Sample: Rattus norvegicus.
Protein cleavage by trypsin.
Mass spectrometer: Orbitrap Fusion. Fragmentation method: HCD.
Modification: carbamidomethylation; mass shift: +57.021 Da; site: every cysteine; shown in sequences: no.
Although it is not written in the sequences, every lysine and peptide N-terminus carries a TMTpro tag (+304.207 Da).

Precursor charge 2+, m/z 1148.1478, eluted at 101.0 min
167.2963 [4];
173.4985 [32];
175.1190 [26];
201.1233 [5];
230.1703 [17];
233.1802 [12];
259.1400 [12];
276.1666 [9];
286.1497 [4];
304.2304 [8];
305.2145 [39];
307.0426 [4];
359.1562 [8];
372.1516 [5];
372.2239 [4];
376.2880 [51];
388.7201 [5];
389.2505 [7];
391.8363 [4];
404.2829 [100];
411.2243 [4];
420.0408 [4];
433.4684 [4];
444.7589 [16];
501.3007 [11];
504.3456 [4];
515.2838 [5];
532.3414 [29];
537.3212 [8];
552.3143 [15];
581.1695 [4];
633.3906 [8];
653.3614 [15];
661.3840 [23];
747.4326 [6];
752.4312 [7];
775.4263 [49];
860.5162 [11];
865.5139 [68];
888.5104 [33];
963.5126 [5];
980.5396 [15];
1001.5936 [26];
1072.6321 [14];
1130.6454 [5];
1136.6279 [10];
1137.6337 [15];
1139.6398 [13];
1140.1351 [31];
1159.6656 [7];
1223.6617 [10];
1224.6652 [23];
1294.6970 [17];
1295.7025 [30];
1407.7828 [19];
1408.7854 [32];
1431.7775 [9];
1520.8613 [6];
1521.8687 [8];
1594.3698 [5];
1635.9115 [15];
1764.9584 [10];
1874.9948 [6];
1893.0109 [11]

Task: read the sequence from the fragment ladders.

Precursor m/z 1148.1478 at 2+ works out to 2294.281 Da neutral mass.

The y ions, taken from the C-terminus, build up from water plus a proton (19.018):
y1 175.1190: +156.1012 = R
y2 276.1666: +101.0476 = T
y3 389.2505: +113.0839 = L/I
y4 552.3143: +163.0638 = Y
y5 653.3614: +101.0471 = T
y6 752.4312: +99.0698 = V
y7 865.5139: +113.0827 = L/I
y8 980.5396: +115.0257 = D
y 1136.6279: +156.0883 = a gap that fits R, or G + V (order open)
y 1223.6617: +87.0338 = S
y 1294.6970: +71.0353 = A
y 1407.7828: +113.0858 = L/I
y 1520.8613: +113.0785 = L/I
From the final y ion to the whole peptide (MH+): 774.43 = unidentified residues

b ions: N-terminus first, starting mass one proton (1.007):
b1 404.2829: +403.2756 = V with the terminal +304.21
b2 532.3414: +128.0585 = Q
b3 661.3840: +129.0426 = E
b4 775.4263: +114.0423 = N
b5 888.5104: +113.0841 = L/I
b6 1001.5936: +113.0832 = L/I
b7 1072.6321: +71.0385 = A
b8 1159.6656: +87.0335 = S

From these steps alone: VQENLLAS[gap 156.0883]DLVTYLTR. L = Leu or Ile.

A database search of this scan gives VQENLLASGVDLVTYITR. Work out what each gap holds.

156.0883 Da is GV, whose residues add up to 156.090.
Peptide mass: 2294.281 Da (calculated).

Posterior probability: 99%
Matched peaks: 404.2829 b1 | 865.5139 y7 | 376.2880 a1 | 775.4263 b4 | 305.2145 tag ion | 888.5104 b5 | 1140.1351 precursor-NH3 2+ isotope | 532.3414 b2 | 1001.5936 b6 | 175.1190 y1 | 661.3840 b3 | 1407.7828 y13 | 1294.6970 y12 | 653.3614 y5 | 980.5396 y8 | 552.3143 y4 | 1072.6321 b7 | 1139.6398 precursor-NH3 2+ | 259.1400 y2-NH3 | 860.5162 a5 | 1136.6279 y10 | 1223.6617 y11 | 276.1666 y2 | 633.3906 a3 | 359.1562 int(SGVD) | 1521.8687 y14 isotope | 1159.6656 b8 | 389.2505 y3 | 752.4312 y6 | 747.4326 a4 | 1874.9948 y17-NH3 | 1520.8613 y14 | 963.5126 y8-NH3 | 201.1233 int(VT) | 372.1516 int(QEN) | 372.2239 y3-NH3 | 504.3456 a2